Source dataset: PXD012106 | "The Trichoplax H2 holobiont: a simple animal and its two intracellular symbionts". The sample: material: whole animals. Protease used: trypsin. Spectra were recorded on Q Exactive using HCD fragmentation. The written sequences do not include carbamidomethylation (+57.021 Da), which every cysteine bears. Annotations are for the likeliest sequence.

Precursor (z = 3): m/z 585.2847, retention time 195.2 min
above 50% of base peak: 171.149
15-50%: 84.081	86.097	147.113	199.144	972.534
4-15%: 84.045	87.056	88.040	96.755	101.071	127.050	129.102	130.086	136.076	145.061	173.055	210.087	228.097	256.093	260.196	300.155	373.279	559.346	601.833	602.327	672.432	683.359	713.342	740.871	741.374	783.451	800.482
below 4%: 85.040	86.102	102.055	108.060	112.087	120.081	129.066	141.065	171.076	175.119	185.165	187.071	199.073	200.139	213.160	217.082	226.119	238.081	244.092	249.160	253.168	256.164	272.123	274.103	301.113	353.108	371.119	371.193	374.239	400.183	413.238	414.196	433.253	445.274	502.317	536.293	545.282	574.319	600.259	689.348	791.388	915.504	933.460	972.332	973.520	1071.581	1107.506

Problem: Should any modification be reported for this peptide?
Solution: Negative.

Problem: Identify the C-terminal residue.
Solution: K, lysine.

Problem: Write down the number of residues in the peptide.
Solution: Residue count: 15.

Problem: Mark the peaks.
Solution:
y1: 147.113
y2: 260.196
y3: 374.239
y4: 445.274
y5: 574.319
y6: 689.348
y8: 933.460
y9^2: 545.282
y10^2: 601.833
y11^2: 683.359
y12^2: 740.871
y13^2: 791.388
b2: 173.055
b3: 274.103
y1-18: 129.102
y1-17: 130.086
b3-18: 256.093
b4-18: 371.119
a1: 88.040
a2: 145.061
int(YIR): 433.253
imm E-18: 84.045
imm K-17: 84.081
imm L/I: 86.097
imm N: 87.056
imm E: 102.055
imm R-17: 112.087
imm F: 120.081
imm Y: 136.076
y12^2 iso1: 741.374

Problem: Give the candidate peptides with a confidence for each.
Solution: DGTDYIRPFDEANIK
Reliability: 0.99
Looks chimeric with: VVGDQIGELIK/2 at m/z 585.84, with b2 199.144, b3 256.164, b4 371.193, y3 373.279, y5 559.346, y6 672.432, y7 800.482, y9 972.534